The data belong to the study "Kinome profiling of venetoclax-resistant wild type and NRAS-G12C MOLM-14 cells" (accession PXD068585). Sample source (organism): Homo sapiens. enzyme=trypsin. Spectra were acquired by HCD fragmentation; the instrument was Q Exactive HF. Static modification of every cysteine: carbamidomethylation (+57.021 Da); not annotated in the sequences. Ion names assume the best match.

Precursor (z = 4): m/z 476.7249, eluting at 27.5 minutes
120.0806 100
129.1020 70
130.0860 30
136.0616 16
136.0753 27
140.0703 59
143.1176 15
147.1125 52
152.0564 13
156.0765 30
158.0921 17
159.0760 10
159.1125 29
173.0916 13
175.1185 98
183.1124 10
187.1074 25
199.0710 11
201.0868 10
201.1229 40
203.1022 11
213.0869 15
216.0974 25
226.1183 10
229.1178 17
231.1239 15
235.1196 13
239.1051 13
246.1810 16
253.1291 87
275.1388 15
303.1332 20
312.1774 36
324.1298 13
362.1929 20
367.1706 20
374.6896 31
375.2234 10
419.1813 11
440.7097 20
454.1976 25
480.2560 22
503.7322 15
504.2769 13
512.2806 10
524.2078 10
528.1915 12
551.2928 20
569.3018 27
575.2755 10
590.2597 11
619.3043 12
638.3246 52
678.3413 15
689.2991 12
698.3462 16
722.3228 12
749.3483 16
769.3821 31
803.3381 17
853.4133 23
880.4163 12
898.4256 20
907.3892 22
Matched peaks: y1 +K (147.1125) | y2 +V (246.1810) | y3 +E (375.2234) | y4 +H (512.2806) | y5 +G (569.3018) | y6 +E (698.3462) | y7 +A (769.3821) | y8 +E (898.4256) | b8 (907.3892) | b8^2+ (454.1976) | b8^3+ (303.1332) | b9^2+ +V (503.7322) | y1-H2O (129.1020) | y1-NH3 (130.0860) | y5-H2O (551.2928) | y8-H2O (880.4163) | y8-H2O^2+ (440.7097) | b2-NH3 (226.1183) | b3-H2O (362.1929) | int EGH (324.1298) | int PDEDA (528.1915)
ID: NKHPDEDAVEAEGHEVK
Confidence: very high
Chemical formula: C79H122N24O31 | Calculated monoisotopic mass: 1902.8708 Da | Bonds covered: 9 of 16 | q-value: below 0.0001 | From protein: Serine/threonine-protein phosphatase 4 regulatory subunit 2 (PPP4R2, Q9NY27) | Position in protein: 230-246 | Protein's organism: Homo sapiens